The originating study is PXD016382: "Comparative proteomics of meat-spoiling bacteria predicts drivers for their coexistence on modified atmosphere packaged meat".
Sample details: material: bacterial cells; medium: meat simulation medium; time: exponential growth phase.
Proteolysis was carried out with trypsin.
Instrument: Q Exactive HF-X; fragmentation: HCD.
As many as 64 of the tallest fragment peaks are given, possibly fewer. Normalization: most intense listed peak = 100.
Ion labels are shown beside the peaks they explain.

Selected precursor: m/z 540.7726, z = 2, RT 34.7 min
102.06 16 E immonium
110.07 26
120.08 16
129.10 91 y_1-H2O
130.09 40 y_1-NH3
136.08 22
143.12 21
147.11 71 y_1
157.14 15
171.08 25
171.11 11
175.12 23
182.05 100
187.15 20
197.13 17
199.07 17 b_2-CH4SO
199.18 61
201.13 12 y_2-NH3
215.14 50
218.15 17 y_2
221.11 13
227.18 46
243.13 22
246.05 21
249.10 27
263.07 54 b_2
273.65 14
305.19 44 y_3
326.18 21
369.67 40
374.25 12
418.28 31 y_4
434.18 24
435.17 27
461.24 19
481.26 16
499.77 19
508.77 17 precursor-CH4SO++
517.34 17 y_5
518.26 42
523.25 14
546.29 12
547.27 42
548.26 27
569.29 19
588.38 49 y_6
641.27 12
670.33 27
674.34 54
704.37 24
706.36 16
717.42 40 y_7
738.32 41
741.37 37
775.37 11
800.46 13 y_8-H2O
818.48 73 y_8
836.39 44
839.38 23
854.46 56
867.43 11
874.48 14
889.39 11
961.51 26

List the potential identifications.
DM[Oxidation]TEAVLSAK
Conf.: 99%

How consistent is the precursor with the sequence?
By calculation the m/z is 540.7657, which means an error of +12.7 ppm.